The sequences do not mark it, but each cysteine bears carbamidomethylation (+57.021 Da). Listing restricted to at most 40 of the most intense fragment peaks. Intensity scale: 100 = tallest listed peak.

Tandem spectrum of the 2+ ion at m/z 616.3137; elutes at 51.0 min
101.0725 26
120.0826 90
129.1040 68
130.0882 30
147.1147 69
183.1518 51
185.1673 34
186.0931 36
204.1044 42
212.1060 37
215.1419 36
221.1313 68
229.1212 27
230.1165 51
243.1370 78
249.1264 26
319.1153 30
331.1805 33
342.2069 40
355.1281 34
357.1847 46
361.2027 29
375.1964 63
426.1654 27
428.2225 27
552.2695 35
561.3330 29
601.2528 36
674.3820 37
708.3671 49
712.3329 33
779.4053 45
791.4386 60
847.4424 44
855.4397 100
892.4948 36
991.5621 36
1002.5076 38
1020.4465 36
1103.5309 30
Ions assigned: {"101.07": "a2", "120.08": "F immonium", "129.10": "y1-H2O", "130.09": "y1-NH3", "147.11": "y1", "212.11": "b3-H2O", "230.12": "b3", "428.22": "y7^2", "561.33": "y5", "708.37": "y6", "791.44": "y7-CH4SO", "855.44": "y7", "1002.51": "y8"}
Ranked matches:
* GATFFM[+15.9949]SDLVK (99%)
Modifications: oxidation on M6; Molecular formula: C56H86N12O17S; Precursor error: +14.1 ppm; Matched intensity: 39%; From protein: Hypoxanthine phosphoribosyltransferase (hpt, A0AAW9K293); Location: 44-54; Species: Carnobacterium maltaromaticum; Order not fixed by the main ion series: G1-T3, S7-V10

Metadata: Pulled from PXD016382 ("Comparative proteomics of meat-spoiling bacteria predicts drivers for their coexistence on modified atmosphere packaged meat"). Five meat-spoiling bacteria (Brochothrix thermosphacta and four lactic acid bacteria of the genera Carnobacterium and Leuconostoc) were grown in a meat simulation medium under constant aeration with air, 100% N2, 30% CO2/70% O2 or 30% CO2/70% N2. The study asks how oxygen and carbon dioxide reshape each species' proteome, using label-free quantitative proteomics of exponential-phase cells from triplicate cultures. Recorded for this sample: material: bacterial cells; medium: meat simulation medium; time: exponential growth phase. Digestion of the proteins employed trypsin. Acquisition: HCD on Q Exactive HF-X.